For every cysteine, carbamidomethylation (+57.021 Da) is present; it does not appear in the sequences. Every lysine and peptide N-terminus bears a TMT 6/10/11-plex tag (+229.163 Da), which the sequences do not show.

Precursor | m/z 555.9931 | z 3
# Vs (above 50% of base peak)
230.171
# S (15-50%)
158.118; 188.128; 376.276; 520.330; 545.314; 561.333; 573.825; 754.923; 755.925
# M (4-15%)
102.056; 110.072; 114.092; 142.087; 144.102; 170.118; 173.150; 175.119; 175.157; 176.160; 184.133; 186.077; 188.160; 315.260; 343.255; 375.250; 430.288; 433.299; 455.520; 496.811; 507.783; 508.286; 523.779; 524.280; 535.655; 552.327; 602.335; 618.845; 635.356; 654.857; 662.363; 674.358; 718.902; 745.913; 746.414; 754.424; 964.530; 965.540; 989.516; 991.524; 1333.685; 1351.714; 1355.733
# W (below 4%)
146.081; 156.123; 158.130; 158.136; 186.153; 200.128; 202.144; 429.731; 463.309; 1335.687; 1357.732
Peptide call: LSDEKDSGK
Match confidence: near certain
Mods: only the fixed ones
Elemental formula: C63[13C]12H127N14[15N]3O24
Theoretical neutral mass: 1664.9554 Da
Backbone bonds with an ion: 8 of 8
Source protein: Eukaryotic translation initiation factor 5B (Eif5b, Q05D44)
Location: 565-573
Protein's organism: Mus musculus
Precursor neutral mass: 1664.957 Da
Assignments: {"376.28": "y(1)", "433.30": "y(2)", "520.33": "y(3)", "635.36": "y(4)", "496.81": "y(5)^2+", "561.33": "y(6)^2+", "618.85": "y(7)^2+", "662.36": "y(8)^2+", "343.26": "b(1)", "430.29": "b(2)", "545.31": "b(3)", "674.36": "b(4)", "573.83": "b(6)^2+", "552.33": "y(6)-H2O^2+", "315.26": "a(1)", "602.34": "internal DEK", "102.06": "immonium E", "230.17": "intact tag"}

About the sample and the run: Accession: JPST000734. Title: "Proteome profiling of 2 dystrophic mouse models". The sample was obtained from Mus musculus. The sample: strain: C57BL/6 background; material: tibialis anterior muscle; health: mixed: healthy and Duchenne muscular dystrophy models; time: 16 weeks of age; multiplexed genotypes: wild type, mdx, mdx52 (3 mice each); fraction: IEF fraction 52. The digestion used trypsin. Instrument = Q Exactive; fragmentation = HCD.